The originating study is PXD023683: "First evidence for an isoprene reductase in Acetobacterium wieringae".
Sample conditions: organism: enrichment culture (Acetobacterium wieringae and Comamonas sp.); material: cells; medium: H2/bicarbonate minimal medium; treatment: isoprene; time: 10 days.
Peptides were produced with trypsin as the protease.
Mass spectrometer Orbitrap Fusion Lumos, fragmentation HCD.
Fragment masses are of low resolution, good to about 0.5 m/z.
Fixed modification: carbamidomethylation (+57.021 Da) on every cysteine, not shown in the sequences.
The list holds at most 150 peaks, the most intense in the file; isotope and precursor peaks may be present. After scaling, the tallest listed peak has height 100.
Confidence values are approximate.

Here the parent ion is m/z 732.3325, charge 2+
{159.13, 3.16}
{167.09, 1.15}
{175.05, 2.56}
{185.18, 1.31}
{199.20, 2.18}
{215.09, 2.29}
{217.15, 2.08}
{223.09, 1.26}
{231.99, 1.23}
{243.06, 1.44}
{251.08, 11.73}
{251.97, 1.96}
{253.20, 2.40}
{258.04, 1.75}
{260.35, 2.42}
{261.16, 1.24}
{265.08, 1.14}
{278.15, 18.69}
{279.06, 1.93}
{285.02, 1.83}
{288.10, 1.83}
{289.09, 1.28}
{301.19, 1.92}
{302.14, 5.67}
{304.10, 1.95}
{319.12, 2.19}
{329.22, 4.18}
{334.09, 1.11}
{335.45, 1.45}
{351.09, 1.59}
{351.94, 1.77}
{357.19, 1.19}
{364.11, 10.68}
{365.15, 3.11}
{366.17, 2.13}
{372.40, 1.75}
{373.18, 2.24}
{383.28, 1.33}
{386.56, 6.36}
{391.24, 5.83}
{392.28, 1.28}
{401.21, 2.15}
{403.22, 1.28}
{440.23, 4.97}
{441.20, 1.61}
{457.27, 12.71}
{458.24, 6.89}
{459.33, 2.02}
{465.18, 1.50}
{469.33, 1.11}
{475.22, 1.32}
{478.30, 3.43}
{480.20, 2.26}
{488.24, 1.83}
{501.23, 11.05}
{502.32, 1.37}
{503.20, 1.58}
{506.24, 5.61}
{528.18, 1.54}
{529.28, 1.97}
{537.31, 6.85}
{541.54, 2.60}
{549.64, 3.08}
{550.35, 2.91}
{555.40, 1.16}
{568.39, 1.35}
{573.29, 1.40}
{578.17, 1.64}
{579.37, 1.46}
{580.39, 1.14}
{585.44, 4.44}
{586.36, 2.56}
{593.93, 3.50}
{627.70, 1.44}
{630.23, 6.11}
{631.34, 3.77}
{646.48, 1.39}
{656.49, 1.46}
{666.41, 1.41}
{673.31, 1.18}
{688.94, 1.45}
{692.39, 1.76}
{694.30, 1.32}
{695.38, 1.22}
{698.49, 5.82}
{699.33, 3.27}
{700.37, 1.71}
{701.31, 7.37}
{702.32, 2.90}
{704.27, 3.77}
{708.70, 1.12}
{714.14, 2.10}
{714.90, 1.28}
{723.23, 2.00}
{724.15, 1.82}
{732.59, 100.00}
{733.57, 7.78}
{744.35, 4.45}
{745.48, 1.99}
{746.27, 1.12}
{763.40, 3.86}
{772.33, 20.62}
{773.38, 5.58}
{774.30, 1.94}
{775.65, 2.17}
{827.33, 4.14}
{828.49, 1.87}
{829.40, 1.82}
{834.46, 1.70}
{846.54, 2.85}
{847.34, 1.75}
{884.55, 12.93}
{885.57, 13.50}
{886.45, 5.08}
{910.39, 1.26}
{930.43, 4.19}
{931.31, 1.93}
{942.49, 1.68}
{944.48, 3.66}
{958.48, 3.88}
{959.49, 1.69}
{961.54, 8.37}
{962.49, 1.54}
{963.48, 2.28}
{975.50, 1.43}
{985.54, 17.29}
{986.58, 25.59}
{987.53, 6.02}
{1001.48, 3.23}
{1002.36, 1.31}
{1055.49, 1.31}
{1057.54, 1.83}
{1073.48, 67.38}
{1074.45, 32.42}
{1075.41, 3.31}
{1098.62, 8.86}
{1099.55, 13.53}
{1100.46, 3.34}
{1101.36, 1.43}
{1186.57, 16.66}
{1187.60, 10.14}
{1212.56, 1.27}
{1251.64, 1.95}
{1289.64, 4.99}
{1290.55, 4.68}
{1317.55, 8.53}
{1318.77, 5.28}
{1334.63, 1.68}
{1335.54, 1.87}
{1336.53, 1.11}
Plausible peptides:
1. GRDGDEAAWDIMK: very high
Modified residues: none
Residues whose order the peaks leave open: G1-D3, G4-D5
Peak annotations: 1073.48: b10, 1074.45: b10 13C, 772.33: b8, 278.15: y2, 1186.57: b11, 501.23: b5, 1187.60: b11 13C, 1317.55: b12, 701.31: b7, 537.31: b10^2, 630.23: b6, 391.24: y3, 506.24: y4, 773.38: b8 13C, 744.35: a8, 930.43: a9, 329.22: b3, 958.48: b9, 763.40: y6, 159.13: imm W, 702.32: b7 13C, 963.48: y8, 301.19: a3, 488.24: y4-H2O, 692.39: y5, 834.46: y7, 959.49: b9 13C, 502.32: b5 13C, 392.28: y3 13C